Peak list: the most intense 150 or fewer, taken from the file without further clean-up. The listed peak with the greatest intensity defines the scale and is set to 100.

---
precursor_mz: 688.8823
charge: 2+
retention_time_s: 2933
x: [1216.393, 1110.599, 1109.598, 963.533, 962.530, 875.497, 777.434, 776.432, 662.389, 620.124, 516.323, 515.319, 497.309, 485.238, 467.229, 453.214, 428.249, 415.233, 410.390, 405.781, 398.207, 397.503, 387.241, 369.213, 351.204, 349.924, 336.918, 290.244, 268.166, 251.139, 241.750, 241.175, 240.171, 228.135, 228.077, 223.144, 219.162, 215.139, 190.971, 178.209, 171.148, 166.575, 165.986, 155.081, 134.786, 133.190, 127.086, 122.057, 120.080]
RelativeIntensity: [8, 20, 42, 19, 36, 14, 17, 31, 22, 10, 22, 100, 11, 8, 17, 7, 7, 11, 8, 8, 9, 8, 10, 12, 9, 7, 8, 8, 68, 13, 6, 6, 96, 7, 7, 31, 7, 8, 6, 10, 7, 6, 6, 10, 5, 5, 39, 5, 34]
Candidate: (+26.02)-QLFSVNFPGLTK
Reliability: medium
Fragment annotation: Imm-F (120.080), a1 (127.086), b1 (155.081), int(LT) (215.139), a2 (240.171), a2 iso1 (241.175), b2-NH3 (251.139), b2 (268.166), int(PGLT) (369.213), a3 (387.241), b3-NH3 (398.207), b3 (415.233), b4-NH3 (485.238), y5-H2O (497.309), y5 (515.319), y5 iso1 (516.323), y6 (662.389), y7 (776.432), y7 iso1 (777.434), y8 (875.497), y9 (962.530), y9 iso1 (963.533), y10 (1109.598), y10 iso1 (1110.599)

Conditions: Sample from Flavobacterium johnsoniae UW101. Sample conditions: strain: UW101; extract: SDS-PAGE gel bands, trypsin digest. Protein cleavage by trypsin. These spectra were measured on Orbitrap Fusion Lumos.